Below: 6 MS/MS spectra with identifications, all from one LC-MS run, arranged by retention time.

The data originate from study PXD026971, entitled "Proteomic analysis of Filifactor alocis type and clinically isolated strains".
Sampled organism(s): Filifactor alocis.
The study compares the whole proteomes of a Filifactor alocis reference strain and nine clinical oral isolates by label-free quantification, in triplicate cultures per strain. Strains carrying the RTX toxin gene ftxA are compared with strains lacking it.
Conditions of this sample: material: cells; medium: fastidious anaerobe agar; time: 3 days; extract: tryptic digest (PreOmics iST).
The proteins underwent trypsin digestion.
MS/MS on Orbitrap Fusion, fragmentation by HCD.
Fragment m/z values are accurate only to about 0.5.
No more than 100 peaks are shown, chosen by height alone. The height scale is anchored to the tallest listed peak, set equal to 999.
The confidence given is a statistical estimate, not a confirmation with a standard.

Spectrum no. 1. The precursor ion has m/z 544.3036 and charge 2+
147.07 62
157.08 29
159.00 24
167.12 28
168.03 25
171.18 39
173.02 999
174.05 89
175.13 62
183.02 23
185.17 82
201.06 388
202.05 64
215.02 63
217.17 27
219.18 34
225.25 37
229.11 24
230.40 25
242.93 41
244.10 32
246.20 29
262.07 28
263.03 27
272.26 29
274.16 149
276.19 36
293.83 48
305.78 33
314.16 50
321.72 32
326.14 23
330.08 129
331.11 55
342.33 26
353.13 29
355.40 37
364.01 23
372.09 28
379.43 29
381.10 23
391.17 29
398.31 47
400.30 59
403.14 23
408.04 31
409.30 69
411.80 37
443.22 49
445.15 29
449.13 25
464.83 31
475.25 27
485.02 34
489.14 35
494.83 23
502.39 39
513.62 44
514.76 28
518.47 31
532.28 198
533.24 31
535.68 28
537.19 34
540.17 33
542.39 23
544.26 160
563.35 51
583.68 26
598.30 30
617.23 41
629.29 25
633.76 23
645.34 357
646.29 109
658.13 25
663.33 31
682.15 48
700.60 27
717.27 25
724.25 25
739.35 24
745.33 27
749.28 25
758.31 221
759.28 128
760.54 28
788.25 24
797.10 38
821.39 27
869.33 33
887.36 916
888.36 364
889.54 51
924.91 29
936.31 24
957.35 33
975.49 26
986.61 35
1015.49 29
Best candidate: TVEIIEEVR - 99%
Fragment assignments: 157.08 -> y1-H2O, 173.02 -> a2, 175.13 -> y1, 183.02 -> b2-H2O, 201.06 -> b2, 274.16 -> y2, 330.08 -> b3, 403.14 -> y3, 443.22 -> b4, 532.28 -> y4, 533.24 -> y4 13C, 645.34 -> y5, 646.29 -> y5 13C, 758.31 -> y6, 759.28 -> y6 13C, 887.36 -> y7, 888.36 -> y7 13C, 986.61 -> y8

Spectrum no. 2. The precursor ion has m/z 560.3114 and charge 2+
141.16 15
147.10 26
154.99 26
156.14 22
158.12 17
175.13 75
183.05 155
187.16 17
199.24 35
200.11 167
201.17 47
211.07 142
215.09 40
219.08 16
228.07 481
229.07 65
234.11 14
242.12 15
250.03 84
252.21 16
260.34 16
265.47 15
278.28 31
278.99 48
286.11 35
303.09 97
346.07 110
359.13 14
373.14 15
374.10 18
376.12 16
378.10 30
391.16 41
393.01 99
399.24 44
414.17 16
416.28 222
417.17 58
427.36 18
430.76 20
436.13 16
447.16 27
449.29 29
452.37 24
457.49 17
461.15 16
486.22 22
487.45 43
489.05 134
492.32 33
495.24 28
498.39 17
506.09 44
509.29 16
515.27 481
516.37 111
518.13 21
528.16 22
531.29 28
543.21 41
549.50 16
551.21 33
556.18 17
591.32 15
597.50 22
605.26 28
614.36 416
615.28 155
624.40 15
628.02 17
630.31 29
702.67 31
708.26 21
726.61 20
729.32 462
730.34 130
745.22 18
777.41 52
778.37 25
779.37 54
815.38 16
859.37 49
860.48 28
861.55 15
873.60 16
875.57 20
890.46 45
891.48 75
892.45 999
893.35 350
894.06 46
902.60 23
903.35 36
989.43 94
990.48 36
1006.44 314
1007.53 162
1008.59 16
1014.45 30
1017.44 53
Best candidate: INYDVVLQR - 99%
Fragment assignments: 175.13 -> y1, 200.11 -> a2, 211.07 -> b2-NH3, 228.07 -> b2, 286.11 -> y2-NH3, 303.09 -> y2, 391.16 -> b3, 399.24 -> y3-NH3, 416.28 -> y3, 417.17 -> y3 13C, 489.05 -> b4-NH3, 506.09 -> b4, 515.27 -> y4, 516.37 -> y4 13C, 605.26 -> b5, 614.36 -> y5, 615.28 -> y5 13C, 729.32 -> y6, 730.34 -> y6 13C, 892.45 -> y7, 893.35 -> y7 13C, 989.43 -> y8-NH3, 990.48 -> y8-NH3 13C, 1006.44 -> y8, 1007.53 -> y8 13C

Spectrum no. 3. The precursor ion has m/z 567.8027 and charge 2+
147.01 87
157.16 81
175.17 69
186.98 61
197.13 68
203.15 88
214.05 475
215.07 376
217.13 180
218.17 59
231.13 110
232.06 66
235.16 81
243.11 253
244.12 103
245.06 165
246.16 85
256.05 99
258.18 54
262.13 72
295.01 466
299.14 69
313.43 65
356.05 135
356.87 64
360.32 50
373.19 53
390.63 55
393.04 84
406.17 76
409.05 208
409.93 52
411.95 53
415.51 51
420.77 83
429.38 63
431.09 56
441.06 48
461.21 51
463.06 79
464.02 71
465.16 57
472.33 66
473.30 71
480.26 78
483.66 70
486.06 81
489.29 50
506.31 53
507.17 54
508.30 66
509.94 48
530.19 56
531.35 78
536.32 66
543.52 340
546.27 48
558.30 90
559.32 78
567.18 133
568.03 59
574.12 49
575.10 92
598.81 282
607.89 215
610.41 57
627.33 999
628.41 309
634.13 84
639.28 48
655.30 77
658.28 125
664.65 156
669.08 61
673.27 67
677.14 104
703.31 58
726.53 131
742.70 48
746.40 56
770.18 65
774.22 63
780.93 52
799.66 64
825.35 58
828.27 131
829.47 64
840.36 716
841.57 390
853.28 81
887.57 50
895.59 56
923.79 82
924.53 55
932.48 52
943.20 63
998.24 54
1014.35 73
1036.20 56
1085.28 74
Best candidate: FM(+15.99)NVPELIR - 98%
Fragment assignments: 175.17 -> y1, 295.01 -> b2, 409.05 -> b3, 409.93 -> b3 13C, 420.77 -> y7++, 530.19 -> y4, 627.33 -> y5, 628.41 -> y5 13C, 840.36 -> y7

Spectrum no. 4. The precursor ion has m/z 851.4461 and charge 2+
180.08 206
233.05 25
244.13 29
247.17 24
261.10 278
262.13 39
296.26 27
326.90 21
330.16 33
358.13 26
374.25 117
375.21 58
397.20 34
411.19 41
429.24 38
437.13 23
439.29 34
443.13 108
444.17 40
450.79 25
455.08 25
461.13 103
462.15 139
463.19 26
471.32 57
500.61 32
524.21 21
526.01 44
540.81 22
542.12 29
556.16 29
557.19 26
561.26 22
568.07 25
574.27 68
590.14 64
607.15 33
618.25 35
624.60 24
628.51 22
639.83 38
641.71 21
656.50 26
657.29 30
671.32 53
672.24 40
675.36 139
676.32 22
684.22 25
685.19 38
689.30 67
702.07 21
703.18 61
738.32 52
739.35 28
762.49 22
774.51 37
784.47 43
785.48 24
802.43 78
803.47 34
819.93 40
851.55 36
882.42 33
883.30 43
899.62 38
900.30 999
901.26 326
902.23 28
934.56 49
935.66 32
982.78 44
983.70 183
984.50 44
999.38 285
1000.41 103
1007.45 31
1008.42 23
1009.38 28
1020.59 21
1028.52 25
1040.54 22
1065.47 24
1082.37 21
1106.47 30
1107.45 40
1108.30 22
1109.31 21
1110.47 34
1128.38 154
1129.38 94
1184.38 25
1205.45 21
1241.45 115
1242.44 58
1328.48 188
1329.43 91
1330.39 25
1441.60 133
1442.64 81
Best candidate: IM(+15.99)LSLEVPQGGVSGGNK - 99%
Fragment assignments: 233.05 -> a2, 261.10 -> y2 or b2, 358.13 -> y4-NH3, 374.25 -> b3, 443.13 -> b4-H2O, 461.13 -> b4, 462.15 -> y5, 463.19 -> y5 13C, 556.16 -> b5-H2O, 561.26 -> y6, 574.27 -> b5, 618.25 -> y7, 657.29 -> y8-H2O, 675.36 -> y8 or a6, 685.19 -> b6-H2O, 703.18 -> b6, 802.43 -> b7, 883.30 -> y10-NH3, 900.30 -> y10, 901.26 -> y10 13C, 999.38 -> y11, 1000.41 -> y11 13C, 1009.38 -> b9-H2O, 1110.47 -> y12-H2O, 1128.38 -> y12, 1129.38 -> y12 13C, 1241.45 -> y13, 1242.44 -> y13 13C, 1328.48 -> y14, 1329.43 -> y14 13C, 1441.60 -> y15 or b15

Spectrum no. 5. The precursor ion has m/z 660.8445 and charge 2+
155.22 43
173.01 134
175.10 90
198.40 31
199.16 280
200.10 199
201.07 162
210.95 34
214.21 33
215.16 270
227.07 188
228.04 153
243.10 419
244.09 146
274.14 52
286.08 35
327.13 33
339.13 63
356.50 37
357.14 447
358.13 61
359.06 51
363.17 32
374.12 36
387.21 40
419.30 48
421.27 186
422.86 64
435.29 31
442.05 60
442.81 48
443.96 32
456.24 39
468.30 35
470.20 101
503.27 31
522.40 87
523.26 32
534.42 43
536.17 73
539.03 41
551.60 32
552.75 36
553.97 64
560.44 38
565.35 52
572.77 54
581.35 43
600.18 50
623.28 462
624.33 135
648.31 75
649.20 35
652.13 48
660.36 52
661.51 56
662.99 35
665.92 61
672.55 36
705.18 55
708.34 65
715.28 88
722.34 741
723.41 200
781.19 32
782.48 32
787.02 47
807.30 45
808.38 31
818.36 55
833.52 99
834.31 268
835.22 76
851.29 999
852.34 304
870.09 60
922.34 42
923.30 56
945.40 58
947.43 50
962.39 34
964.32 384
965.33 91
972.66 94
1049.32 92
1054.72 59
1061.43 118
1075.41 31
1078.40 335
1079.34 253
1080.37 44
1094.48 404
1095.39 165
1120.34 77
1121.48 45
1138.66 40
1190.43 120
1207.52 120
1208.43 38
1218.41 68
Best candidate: LENLEVSDFVR - 99%
Fragment assignments: 175.10 -> y1, 215.16 -> a2, 243.10 -> b2, 274.14 -> y2, 339.13 -> b3-H2O, 357.14 -> b3, 358.13 -> b3 13C, 421.27 -> y3, 470.20 -> b4, 536.17 -> y4, 581.35 -> b5-H2O, 623.28 -> y5, 624.33 -> y5 13C, 722.34 -> y6, 723.41 -> y6 13C, 834.31 -> y7-NH3, 835.22 -> y7-NH3 13C, 851.29 -> y7, 852.34 -> y7 13C, 947.43 -> y8-NH3, 964.32 -> y8, 965.33 -> y8 13C, 1061.43 -> y9-NH3, 1078.40 -> y9, 1079.34 -> y9 13C, 1190.43 -> y10-NH3, 1207.52 -> y10, 1208.43 -> y10 13C

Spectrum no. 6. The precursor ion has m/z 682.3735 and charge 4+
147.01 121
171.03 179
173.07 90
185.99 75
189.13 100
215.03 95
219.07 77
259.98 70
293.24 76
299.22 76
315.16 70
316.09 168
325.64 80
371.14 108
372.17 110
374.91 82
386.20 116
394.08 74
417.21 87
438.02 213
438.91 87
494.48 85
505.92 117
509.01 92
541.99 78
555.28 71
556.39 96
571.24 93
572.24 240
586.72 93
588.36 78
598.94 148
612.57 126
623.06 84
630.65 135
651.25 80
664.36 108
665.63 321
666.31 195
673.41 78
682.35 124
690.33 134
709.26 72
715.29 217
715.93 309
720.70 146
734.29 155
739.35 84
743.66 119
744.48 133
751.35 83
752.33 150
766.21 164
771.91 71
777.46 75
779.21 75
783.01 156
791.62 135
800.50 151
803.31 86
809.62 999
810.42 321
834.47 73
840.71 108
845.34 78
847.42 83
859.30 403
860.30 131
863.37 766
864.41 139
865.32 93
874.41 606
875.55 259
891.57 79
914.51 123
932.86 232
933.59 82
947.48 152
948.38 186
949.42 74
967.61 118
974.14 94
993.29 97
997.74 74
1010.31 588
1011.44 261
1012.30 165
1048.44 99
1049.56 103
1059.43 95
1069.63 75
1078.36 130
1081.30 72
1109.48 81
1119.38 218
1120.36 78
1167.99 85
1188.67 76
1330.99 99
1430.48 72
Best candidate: KIEEAYEFVSTVAAEGKPILFVGTK - 99%
Fragment assignments: 147.01 -> y1, 185.99 -> b3++, 371.14 -> b3, 386.20 -> y4-H2O, 505.92 -> b8++, 555.28 -> b9++, 571.24 -> b5, 598.94 -> b10++, 630.65 -> y12++, 664.36 -> y6, 665.63 -> y13++, 715.29 -> y14++, 734.29 -> b6 or b13++, 766.21 -> y15++, 777.46 -> y7, 809.62 -> y16++, 834.47 -> b15++, 845.34 -> b7-H2O, 859.30 -> y17++, 863.37 -> b7, 864.41 -> b7 13C, 874.41 -> y8, 875.55 -> y8 13C, 932.86 -> y18++, 993.29 -> b8-NH3, 1010.31 -> b8, 1011.44 -> b8 13C, 1059.43 -> y10, 1069.63 -> y20-H2O++, 1078.36 -> y20++, 1109.48 -> b9, 1188.67 -> y11